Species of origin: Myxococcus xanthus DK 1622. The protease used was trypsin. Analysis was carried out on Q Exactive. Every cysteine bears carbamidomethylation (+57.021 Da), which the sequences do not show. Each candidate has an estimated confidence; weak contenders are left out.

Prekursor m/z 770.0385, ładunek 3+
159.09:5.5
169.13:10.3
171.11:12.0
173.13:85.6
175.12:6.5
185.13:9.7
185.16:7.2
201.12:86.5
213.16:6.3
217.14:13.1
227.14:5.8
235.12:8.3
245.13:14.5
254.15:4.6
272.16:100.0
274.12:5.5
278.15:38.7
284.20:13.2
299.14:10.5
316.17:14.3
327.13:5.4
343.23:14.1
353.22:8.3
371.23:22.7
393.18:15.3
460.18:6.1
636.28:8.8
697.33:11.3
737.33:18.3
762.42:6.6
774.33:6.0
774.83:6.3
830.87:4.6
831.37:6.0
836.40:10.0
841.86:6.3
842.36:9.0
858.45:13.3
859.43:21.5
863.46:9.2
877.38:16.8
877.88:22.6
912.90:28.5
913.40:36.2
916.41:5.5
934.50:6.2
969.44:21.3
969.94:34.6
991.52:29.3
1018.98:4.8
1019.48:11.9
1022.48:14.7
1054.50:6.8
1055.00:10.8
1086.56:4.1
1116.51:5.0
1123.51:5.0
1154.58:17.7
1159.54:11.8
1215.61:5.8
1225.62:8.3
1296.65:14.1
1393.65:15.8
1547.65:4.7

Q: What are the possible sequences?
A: SLAVLAACEPHHWVTGWDMK
Reliability: confident, 99%

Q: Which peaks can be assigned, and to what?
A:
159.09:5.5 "immonium W"
169.13:10.3 "?"
171.11:12.0 "internal AV"
173.13:85.6 "a2"
175.12:6.5 "?"
185.13:9.7 "internal LA"
185.16:7.2 "internal VL-CO"
201.12:86.5 "b2"
213.16:6.3 "internal VL"
217.14:13.1 "?"
227.14:5.8 "?"
235.12:8.3 "internal PH"
245.13:14.5 "?"
254.15:4.6 "b3-H2O"
272.16:100.0 "b3"
274.12:5.5 "?"
278.15:38.7 "y2"
284.20:13.2 "internal LAV"
299.14:10.5 "?"
316.17:14.3 "?"
327.13:5.4 "?"
343.23:14.1 "a4"
353.22:8.3 "b4-H2O"
371.23:22.7 "b4"
393.18:15.3 "y3"
460.18:6.1 "internal TGWD"
636.28:8.8 "y5"
697.33:11.3 "y11²⁺"
737.33:18.3 "y6"
762.42:6.6 "?"
774.33:6.0 "?"
774.83:6.3 "?"
830.87:4.6 "?"
831.37:6.0 "?"
836.40:10.0 "y7"
841.86:6.3 "y13²⁺"
842.36:9.0 "y13²⁺ M+1"
858.45:13.3 "?"
859.43:21.5 "?"
863.46:9.2 "?"
877.38:16.8 "y14²⁺"
877.88:22.6 "y14²⁺ M+1"
912.90:28.5 "y15²⁺"
913.40:36.2 "y15²⁺ M+1"
916.41:5.5 "?"
934.50:6.2 "?"
969.44:21.3 "y16²⁺"
969.94:34.6 "y16²⁺ M+1"
991.52:29.3 "?"
1018.98:4.8 "y17²⁺"
1019.48:11.9 "?"
1022.48:14.7 "y8"
1054.50:6.8 "y18²⁺"
1055.00:10.8 "y18²⁺ M+1"
1086.56:4.1 "?"
1116.51:5.0 "?"
1123.51:5.0 "?"
1154.58:17.7 "?"
1159.54:11.8 "y9"
1215.61:5.8 "?"
1225.62:8.3 "?"
1296.65:14.1 "?"
1393.65:15.8 "y11"
1547.65:4.7 "?"
Probable second peptide in the scan: LMAAYGATFELTPR, charge 2, m/z 770.90; its peaks: y1 175.12, b2 245.13, b3 316.17, y7 863.46, y8 934.50, y9 991.52, y10 1154.58, y11 1225.62